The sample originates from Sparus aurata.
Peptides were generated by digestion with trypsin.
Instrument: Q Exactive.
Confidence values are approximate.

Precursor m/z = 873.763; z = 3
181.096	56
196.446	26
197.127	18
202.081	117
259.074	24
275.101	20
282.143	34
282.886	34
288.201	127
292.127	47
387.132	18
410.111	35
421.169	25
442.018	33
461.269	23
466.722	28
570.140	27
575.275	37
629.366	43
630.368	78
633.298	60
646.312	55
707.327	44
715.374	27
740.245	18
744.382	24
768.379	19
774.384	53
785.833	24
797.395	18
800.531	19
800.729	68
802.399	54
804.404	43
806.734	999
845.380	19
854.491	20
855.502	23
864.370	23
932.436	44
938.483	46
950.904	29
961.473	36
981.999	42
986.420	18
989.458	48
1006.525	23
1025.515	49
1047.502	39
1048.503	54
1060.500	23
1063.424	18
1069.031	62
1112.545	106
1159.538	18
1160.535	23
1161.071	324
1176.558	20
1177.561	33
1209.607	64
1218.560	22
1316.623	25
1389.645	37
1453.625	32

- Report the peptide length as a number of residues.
  Its length is 27 residues.

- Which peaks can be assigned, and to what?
  282.143: y5++
707.327: y7+ +SG
932.436: y9+ +PQ
466.722: y9++
989.458: y10+ +G
1060.500: y11+ +A
1218.560: y13+ +SA
938.483: y19++
981.999: y20++ +S
1025.515: y21++ +S
1069.031: y22++ +S
1112.545: y23++ +S
1161.071: y24++ +P
774.384: y24+++
1209.607: y25++ +P
806.734: y25+++
202.081: b2+ +SN

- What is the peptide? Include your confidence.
  SNPPSSSSPRPPLPSAAGPQSGASTER
Posterior probability: 99%